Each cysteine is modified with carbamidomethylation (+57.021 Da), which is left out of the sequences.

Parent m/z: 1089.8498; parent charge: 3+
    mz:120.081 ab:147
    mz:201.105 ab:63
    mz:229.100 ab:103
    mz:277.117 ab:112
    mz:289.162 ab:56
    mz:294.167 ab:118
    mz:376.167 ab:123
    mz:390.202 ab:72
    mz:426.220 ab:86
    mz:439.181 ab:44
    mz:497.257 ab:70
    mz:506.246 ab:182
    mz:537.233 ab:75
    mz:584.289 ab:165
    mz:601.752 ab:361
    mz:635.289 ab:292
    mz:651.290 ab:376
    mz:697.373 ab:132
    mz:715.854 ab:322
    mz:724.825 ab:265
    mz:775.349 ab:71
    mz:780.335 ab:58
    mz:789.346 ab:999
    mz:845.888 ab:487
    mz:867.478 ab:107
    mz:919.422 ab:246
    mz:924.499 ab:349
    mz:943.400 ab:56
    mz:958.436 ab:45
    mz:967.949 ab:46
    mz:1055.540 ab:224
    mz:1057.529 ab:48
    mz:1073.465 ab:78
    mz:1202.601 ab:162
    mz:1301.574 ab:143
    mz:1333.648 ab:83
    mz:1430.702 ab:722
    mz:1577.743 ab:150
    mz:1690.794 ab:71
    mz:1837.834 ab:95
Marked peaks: 120.081 -> imm F, 201.105 -> int. PM-28, 229.100 -> int. PM, 277.117 -> int. FE, 289.162 -> y2, 294.167 -> b2, 376.167 -> int. FPM, 390.202 -> int. FEL, 426.220 -> y3, 439.181 -> int. PDEP, 497.257 -> y4, 506.246 -> b4, 537.233 -> b9^2, 584.289 -> y5, 601.752 -> b10^2, 635.289 -> b5, 651.290 -> b11^2, 697.373 -> y6, 715.854 -> y13^2, 724.825 -> b12^2, 780.335 -> b13-18^2, 789.346 -> b13^2, 845.888 -> b14^2, 867.478 -> y8, 919.422 -> b15^2, 924.499 -> y9, 958.436 -> b8, 967.949 -> b16^2, 1055.540 -> y10, 1073.465 -> b9, 1202.601 -> y11, 1301.574 -> b11, 1333.648 -> y12, 1430.702 -> y13, 1837.834 -> b15
Best hit: RHPDEPPEDEVFELFPMFMGGLLSAHNR (near certain, 99%)
PTMs: none | Theoretical neutral mass: 3266.5277 Da | Protein match: NLR family member X1 (NLRX1, Q86UT6) | Precursor neutral mass: 3266.528 Da

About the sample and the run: Sample: Homo sapiens. Proteins were proteolysed with trypsin. Fragmentation was done with HCD.